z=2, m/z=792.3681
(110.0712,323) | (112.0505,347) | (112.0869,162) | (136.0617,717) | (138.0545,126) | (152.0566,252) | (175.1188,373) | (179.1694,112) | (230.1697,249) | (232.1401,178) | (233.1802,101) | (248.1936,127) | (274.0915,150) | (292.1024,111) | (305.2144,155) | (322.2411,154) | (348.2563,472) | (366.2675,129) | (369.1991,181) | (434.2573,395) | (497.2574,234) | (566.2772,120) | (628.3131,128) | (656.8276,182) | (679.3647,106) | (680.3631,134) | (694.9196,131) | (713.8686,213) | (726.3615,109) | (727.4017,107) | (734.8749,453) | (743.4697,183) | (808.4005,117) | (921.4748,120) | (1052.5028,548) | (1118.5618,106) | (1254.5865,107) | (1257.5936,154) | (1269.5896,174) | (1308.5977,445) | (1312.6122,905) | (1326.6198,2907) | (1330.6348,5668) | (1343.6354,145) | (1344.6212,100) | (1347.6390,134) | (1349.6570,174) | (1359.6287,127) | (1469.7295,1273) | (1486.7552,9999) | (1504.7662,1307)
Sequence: [TMTpro]-EMQNLS[Phospho]QHGR [high]
Elemental formula: C55[13C]7H104N19[15N]2O23PS | Precursor error: -2.0 ppm | Explained intensity: 9% | Bonds covered: 5 of 9 | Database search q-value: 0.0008 | From protein: Secretory carrier-associated membrane protein 1 (Scamp1, P56603) | Location: 107-116 | Protein's organism: Rattus norvegicus
Assignments:
110.0712,imm(H)
112.0869,imm(R-NH3)
175.1188,y1
232.1401,y2
305.2144,tag ion
369.1991,y3
434.2573,b1
497.2574,y4
566.2772,y5-H3PO4
679.3647,y6-H3PO4
1052.5028,y9-H3PO4

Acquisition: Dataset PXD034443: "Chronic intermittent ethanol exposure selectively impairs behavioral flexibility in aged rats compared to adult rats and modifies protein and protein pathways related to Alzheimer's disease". Species sampled: Rattus norvegicus. Young adult (8 weeks) and aged (70 weeks) rats received ethanol or water by gavage every other day ten times, then were tested for spatial memory and behavioral flexibility. Hippocampal proteomes and phosphoproteomes were compared between ethanol- and water-treated rats within each age group using TMTpro multiplexing, with one plex per age group fractionated into many runs. Sample conditions: material: hippocampus; time: aged (70 weeks old at start); extract: phosphopeptide enrichment; tmt mix: ethanol gavage and water gavage rats; fraction: 4. Peptides were generated by digestion with trypsin. Recorded on Q Exactive HF.